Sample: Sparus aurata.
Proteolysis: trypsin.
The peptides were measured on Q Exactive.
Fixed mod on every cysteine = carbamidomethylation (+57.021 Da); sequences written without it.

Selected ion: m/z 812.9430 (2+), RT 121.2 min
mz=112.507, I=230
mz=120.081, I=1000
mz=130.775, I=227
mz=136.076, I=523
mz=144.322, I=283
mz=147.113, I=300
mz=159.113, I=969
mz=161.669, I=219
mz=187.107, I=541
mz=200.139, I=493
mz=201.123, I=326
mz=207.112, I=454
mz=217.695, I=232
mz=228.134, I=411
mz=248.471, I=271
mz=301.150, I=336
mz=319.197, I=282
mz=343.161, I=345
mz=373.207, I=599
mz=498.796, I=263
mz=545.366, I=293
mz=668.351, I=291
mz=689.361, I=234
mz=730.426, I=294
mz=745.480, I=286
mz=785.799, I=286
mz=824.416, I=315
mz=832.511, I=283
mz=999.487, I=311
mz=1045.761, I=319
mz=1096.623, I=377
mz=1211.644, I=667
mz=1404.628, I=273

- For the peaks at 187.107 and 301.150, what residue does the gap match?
  They sit 114.043 apart, and that matches asparagine (N) (residue mass 114.043).

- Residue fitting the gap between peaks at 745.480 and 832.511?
  gap=87.031; residue=serine (S); residue mass=87.032

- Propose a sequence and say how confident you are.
  1. SVNLDTYSLSLLTAK, 0.99

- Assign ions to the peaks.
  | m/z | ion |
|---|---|
| 159.113 | a2 |
| 1211.644 | y11 |
| 187.107 | b2 |
| 136.076 | immonium Y |
| 200.139 | y2-H2O |
| 228.134 | internal NL |
| 1096.623 | y10 |
| 343.161 | internal NLD |
| 301.150 | b3 |
| 201.123 | y2-NH3 |
| 147.113 | y1 |
| 545.366 | y5 |
| 745.480 | y7 |
| 832.511 | y8 |
| 319.197 | y3 |

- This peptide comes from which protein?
  Drebrin (si:dkey-40c11.2, A0A671Y814), residues 5 to 19.